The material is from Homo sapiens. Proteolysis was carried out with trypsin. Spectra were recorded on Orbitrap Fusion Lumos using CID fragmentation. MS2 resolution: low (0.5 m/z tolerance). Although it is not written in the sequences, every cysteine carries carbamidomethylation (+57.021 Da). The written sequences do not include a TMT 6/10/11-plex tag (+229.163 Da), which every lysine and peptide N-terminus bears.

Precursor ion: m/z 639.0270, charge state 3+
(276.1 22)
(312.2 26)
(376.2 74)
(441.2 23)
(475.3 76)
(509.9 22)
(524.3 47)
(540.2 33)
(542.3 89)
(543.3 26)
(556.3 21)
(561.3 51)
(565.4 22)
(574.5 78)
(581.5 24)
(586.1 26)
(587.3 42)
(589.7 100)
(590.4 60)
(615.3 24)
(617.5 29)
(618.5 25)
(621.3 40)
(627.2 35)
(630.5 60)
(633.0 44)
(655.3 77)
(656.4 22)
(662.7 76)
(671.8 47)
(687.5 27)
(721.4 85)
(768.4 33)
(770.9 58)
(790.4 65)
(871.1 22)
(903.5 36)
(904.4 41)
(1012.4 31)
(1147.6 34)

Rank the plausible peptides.
  AFLTQLDELLTEHR [99%]

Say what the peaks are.
| m/z | ion |
|---|---|
| 312.2 | y2 |
| 376.2 | y9³⁺ |
| 441.2 | y3 |
| 509.9 | b7²⁺ |
| 542.3 | y4 |
| 561.3 | b3 |
| 565.4 | b8-H2O²⁺ |
| 574.5 | b8²⁺ |
| 627.2 | y10²⁺ |
| 633.0 | prec-H2O³⁺ |
| 655.3 | y5 |
| 656.4 | y5 iso1 |
| 687.5 | b10²⁺ |
| 768.4 | y6 |
| 790.4 | b5 |
| 871.1 | b13²⁺ |
| 903.5 | b6 |
| 1012.4 | y8 |
| 1147.6 | b8 |

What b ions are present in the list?
b3, b5, b6, b7, b8, b10 and b13.

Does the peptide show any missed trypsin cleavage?
No site was missed.

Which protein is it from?
Cytochrome P450 2D6 (CYP2D6, P10635), residues 246 to 259 (shared; other genes: 1).

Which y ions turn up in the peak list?
y2, y3, y4, y5, y6, y8, y9 and y10.